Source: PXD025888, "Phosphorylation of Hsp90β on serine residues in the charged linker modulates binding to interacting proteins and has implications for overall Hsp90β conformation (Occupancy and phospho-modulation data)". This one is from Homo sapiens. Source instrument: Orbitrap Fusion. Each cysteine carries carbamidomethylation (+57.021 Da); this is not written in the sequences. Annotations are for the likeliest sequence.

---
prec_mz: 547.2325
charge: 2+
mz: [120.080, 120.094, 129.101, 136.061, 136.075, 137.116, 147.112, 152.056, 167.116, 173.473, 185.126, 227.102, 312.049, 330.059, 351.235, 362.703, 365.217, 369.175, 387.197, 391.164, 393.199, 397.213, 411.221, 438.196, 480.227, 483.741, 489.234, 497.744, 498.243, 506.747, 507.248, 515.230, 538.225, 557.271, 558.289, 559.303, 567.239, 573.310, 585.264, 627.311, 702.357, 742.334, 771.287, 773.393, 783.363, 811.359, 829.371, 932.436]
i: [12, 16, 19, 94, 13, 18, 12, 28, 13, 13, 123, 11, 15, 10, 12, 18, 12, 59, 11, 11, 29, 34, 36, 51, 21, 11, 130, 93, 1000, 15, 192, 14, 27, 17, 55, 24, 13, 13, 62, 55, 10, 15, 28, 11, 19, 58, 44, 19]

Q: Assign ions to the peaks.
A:
185.13	y1
411.22	y3
558.29	y4
369.18	b3
167.12	y1-H2O
393.20	y3-H2O
627.31	y5-H3PO4
742.33	y6-H3PO4
829.37	y7-H3PO4
438.20	b4-H3PO4
585.26	b5-H3PO4
811.36	b7-H3PO4
498.24	precursor-H3PO4^2
538.23	precursor-H2O^2
227.10	int(PE)
120.08	imm. F

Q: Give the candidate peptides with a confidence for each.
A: R[Label:13C(6)15N(4)]SDS[Phospho]FPER[Label:13C(6)15N(4)]
Confidence: 99%
Not ruled out: -